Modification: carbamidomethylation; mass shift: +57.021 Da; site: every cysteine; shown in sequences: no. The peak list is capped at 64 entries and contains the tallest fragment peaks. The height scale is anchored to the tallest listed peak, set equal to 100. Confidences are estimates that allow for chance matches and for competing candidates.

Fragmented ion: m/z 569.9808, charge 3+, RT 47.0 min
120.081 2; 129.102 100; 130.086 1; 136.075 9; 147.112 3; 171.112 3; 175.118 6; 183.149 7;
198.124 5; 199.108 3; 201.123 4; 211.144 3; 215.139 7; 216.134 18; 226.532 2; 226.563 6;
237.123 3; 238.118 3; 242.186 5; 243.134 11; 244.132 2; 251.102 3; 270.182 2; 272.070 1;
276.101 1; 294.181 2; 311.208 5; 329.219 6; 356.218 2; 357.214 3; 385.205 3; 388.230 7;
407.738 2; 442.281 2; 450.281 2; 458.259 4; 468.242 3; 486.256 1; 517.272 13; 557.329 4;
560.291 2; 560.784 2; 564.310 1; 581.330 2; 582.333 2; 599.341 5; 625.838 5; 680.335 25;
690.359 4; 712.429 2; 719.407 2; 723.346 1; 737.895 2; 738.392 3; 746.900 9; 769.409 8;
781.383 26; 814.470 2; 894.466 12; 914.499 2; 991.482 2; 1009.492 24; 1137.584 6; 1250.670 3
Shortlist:
1) SKIELKDLTYENVR (near certain, 99%)
Elemental formula: C75H126N20O25
Intensity explained: 56%
Bonds covered: 11 of 13
Source protein: Amidohydrolase, imidazolonepropionase (Ferpe_0662, H9UB97)
Location: 275-288
Species: Fervidobacterium pennivorans
Neutral mass: 1706.921 Da
Assignments:
Y immonium	136.075
y1	175.118
b2-18	198.124
b2-17	199.108
LT internal	215.139
b2	216.134
KI internal	242.186
IE internal	243.134
b3-18	311.208
b3	329.219
IEL internal	356.218
LKD internal	357.214
y3	388.230
b7^2+	407.738
b4	458.259
ELKD internal	486.256
y4	517.272
y9-18^2+	560.291
y9-17^2+	560.784
prec-17^3+	564.310
y10^2+	625.838
y5	680.335
y11^2+	690.359
y12-18^2+	737.895
y12-17^2+	738.392
y12^2+	746.900
y6	781.383
b7	814.470
y7	894.466
y8-18	991.482
y8	1009.492
y9	1137.584
y10	1250.670

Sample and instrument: The specimen is from Fervidobacterium pennivorans DSM 9078. Sample conditions: strain: DSM 9078; genome: CP003260. Digestion enzyme: trypsin. Run on Orbitrap Exploris 480.